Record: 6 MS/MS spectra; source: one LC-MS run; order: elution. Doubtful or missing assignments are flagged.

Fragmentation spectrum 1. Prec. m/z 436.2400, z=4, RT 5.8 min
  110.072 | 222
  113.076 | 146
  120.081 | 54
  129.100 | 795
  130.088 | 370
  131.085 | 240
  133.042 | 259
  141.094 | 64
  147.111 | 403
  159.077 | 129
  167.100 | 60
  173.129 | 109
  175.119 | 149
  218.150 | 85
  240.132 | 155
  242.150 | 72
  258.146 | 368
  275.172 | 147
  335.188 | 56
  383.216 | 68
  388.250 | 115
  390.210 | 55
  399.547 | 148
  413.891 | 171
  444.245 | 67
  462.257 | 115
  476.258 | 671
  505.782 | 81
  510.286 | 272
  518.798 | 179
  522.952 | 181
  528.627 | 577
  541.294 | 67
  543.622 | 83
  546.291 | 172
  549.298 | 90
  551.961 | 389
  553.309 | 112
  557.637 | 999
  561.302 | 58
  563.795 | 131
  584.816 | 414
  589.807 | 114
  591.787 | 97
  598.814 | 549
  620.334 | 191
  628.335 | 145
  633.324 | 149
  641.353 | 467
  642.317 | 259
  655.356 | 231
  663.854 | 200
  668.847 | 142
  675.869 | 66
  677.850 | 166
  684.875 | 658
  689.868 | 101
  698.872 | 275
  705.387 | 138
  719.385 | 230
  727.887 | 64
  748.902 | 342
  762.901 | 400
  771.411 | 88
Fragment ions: nothing assigned
Suggested sequence: unidentified

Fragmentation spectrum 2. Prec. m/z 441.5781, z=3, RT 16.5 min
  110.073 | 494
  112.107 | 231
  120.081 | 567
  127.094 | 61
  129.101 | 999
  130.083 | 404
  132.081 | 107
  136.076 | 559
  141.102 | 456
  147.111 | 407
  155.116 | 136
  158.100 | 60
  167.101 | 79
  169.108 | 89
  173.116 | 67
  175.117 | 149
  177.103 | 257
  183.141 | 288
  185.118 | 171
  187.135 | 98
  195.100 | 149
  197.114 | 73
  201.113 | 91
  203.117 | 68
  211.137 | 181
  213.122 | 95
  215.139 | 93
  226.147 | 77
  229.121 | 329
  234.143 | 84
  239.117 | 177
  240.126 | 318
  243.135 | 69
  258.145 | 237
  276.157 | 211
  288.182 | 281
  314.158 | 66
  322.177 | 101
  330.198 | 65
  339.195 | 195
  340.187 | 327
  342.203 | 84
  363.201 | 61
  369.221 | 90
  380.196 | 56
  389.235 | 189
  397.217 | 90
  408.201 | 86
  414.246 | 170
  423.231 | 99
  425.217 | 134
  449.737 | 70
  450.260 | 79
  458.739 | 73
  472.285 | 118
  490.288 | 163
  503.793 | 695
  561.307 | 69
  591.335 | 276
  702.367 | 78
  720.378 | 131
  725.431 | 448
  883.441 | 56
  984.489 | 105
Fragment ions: 147.111 = y1 +K; 276.157 = y2 +E; 490.288 = y4 +TL; 591.335 = y5 +T; 720.378 = y6 +E; 883.441 = y7 +Y; 984.489 = y8 +T; 129.101 = y1-H2O; 258.145 = y2-H2O; 702.367 = y6-H2O; 458.739 = b8-H2O 2+; 136.076 = Imm-Y
Suggested sequence: [Delta:H(2)C(2)]-LAKTYETTLEK (prob. 0.85)
Mass error: -0.3 ppm
Explained intensity: 27%
Bonds covered: 7 of 10
Source protein: Albumin (ALB, P02768)

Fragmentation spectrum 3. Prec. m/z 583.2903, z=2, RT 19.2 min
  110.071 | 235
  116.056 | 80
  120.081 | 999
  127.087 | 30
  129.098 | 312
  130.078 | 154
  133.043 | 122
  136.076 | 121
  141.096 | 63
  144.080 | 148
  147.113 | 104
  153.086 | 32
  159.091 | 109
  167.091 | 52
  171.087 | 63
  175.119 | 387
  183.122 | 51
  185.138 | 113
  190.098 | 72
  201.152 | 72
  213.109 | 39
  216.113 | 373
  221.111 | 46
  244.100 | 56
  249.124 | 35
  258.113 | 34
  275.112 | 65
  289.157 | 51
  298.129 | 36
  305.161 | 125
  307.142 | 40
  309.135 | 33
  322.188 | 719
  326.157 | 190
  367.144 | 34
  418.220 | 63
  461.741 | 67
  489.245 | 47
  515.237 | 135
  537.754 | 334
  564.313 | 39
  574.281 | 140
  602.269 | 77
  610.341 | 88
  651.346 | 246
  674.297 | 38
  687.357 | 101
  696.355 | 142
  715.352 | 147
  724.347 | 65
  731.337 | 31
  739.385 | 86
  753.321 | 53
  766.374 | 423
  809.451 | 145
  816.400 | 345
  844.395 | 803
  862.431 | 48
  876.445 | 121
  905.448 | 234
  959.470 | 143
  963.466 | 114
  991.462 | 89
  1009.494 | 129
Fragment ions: 175.119 = y1 +R; 322.188 = y2 +F; 564.313 = y4 +LE; 651.346 = y5 +S; 766.374 = y6 +D; 461.741 = y7 2+ +R; 515.237 = b3 +[Carbamidomethyl]-WRD; 602.269 = b4 +S; 715.352 = b5 +L; 844.395 = b6 +E; 991.462 = b7 +F; 305.161 = y2-NH3; 905.448 = y7-NH3; 216.113 = a1; 687.357 = a5; 816.400 = a6; 963.466 = a7; 574.281 = parent-H2O 2+; 120.081 = Imm-F; 159.091 = Imm-W
Suggested sequence: [Carbamidomethyl]-WRDSLEFR (prob. 0.90)
Mass error: -1.3 ppm
Explained intensity: 59%
Bonds covered: 7 of 7
Source protein: Alpha-1-antichymotrypsin (SERPINA3, P01011)

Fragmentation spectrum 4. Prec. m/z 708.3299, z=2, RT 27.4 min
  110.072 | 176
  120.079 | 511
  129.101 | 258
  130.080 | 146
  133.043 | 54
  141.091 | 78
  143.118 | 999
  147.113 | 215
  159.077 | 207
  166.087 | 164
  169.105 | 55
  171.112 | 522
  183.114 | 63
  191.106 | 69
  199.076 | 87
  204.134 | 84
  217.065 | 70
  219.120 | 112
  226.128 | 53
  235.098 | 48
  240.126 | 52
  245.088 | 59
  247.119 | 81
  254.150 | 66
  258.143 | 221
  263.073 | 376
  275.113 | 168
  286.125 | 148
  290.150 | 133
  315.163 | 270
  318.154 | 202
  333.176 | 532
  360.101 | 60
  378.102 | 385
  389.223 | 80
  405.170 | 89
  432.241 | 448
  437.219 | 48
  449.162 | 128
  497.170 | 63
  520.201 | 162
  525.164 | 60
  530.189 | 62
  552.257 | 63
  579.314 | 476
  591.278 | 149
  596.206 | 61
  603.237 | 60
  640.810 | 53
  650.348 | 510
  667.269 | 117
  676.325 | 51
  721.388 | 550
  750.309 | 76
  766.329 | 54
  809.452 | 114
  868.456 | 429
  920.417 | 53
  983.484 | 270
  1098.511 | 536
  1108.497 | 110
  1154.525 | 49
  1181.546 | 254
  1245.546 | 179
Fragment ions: 147.113 = y1 +K; 333.176 = y2 +E[Carbamidomethyl]; 432.241 = y3 +V; 579.314 = y4 +F; 650.348 = y5 +A; 721.388 = y6 +A; 868.456 = y7 +F; 983.484 = y8 +D; 1098.511 = y9 +D; 1245.546 = y10 +M[Oxidation]; 171.112 = b2 +AV; 129.101 = y1-H2O; 315.163 = y2-H2O; 1181.546 = y10-CH4SO; 254.150 = b3-CH4SO; 530.189 = b5-H2O; 920.417 = b9-CH4SO; 143.118 = a2; 290.150 = a3; 437.219 = int. FAAF; 525.164 = int. M[Oxidation]DDF; 120.079 = Imm-F
Suggested sequence: AVM[Oxidation]DDFAAFVE[Carbamidomethyl]K (prob. 0.75)

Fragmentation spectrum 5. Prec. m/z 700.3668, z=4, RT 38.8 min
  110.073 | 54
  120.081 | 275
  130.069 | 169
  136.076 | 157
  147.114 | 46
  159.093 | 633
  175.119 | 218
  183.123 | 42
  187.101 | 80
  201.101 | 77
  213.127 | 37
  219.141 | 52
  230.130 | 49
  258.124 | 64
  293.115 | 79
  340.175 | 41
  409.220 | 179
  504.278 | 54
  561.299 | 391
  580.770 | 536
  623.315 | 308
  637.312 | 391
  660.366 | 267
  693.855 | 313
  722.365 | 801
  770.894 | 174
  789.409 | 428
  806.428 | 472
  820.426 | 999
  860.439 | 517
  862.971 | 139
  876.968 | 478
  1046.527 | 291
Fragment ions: nothing assigned
Suggested sequence: not identified

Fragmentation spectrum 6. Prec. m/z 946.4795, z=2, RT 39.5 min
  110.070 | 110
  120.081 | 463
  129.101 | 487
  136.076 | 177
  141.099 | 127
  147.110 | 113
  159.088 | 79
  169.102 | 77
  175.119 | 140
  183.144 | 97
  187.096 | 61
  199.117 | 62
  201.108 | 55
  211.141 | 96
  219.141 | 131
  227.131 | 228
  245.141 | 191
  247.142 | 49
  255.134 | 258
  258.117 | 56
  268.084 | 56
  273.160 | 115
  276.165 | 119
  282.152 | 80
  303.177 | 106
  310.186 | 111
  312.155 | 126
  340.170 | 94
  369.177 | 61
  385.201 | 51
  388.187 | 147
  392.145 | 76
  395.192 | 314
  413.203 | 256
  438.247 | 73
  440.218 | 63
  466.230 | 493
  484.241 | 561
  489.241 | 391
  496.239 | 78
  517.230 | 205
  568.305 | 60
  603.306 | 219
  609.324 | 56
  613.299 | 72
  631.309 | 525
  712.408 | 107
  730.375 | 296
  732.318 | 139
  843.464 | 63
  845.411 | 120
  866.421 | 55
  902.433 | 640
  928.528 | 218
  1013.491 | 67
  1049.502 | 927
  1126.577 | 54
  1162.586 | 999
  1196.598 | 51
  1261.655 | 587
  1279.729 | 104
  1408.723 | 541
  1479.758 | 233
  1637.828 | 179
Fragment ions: 175.119 = y1 +R; 303.177 = y2 +Q; 489.241 = y4 +GE; 845.411 = y7 +IQD; 902.433 = y8 +G; 1049.502 = y9 +F; 1162.586 = y10 +I; 1261.655 = y11 +V; 1408.723 = y12 +F; 1479.758 = y13 +A; 1637.828 = y15 +GT; 255.134 = b2 +[Delta:H(2)C(2)]-VE; 312.155 = b3 +G; 413.203 = b4 +T; 484.241 = b5 +A; 631.309 = b6 +F; 730.375 = b7 +V; 843.464 = b8 +I; 395.192 = b4-H2O; 466.230 = b5-H2O; 613.299 = b6-H2O; 120.081 = Imm-F
Suggested sequence: [Delta:H(2)C(2)]-VEGTAFVIFGIQDGEQR (prob. 0.85)
Mass error: -1.7 ppm
Explained intensity: 64%
Bonds covered: 12 of 16
Source protein: Complement C3 (C3, P01024)

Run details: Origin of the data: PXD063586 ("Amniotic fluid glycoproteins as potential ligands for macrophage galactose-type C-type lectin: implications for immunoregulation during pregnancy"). The material is from Homo sapiens. The study tests whether human amniotic fluid glycoproteins bind the macrophage galactose-type C-type lectin (MGL, CLEC10A), a possible immunoregulatory route during pregnancy. Amniotic fluid proteins were isolated by MGL pull-down and by the GalNAc-binding lectins WFL and VVL, and identified by LC-MS/MS. MGL-isolated proteins were also separated by gel into fractions. Experimental condition: material: amniotic fluid. Digested with trypsin. The peptides were measured on Orbitrap Exploris 480.